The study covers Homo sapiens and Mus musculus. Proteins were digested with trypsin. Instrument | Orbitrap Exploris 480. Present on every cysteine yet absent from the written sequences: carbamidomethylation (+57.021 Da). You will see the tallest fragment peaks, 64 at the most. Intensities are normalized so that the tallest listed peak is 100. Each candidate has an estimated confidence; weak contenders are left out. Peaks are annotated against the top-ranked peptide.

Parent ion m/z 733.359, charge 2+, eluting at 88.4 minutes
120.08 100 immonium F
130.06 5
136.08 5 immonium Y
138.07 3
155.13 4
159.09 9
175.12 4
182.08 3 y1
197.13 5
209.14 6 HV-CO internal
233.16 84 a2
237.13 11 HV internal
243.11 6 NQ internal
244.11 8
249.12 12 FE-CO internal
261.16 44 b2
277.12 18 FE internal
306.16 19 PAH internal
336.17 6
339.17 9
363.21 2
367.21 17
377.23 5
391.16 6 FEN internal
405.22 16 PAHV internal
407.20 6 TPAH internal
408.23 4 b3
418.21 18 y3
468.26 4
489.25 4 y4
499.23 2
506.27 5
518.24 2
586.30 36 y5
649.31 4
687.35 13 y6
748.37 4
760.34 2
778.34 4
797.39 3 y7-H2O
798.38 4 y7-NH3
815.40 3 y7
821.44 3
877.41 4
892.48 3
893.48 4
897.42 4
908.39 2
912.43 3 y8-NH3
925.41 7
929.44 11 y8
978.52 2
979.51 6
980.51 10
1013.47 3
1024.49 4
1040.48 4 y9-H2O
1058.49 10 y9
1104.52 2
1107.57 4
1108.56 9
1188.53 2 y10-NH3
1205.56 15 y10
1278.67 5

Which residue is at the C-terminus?
That is tyrosine (Y).

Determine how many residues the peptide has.
Number of residues: 12.

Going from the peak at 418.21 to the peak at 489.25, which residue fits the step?
Taking the difference yields 71.04, in agreement with alanine (A), residue mass 71.04.

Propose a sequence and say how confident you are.
FLFENQTPAHVY
Reliability: very strong

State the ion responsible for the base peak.
m/z 120.08 is assigned as immonium F, that is, the immonium ion of phenylalanine.

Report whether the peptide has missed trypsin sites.
No, none.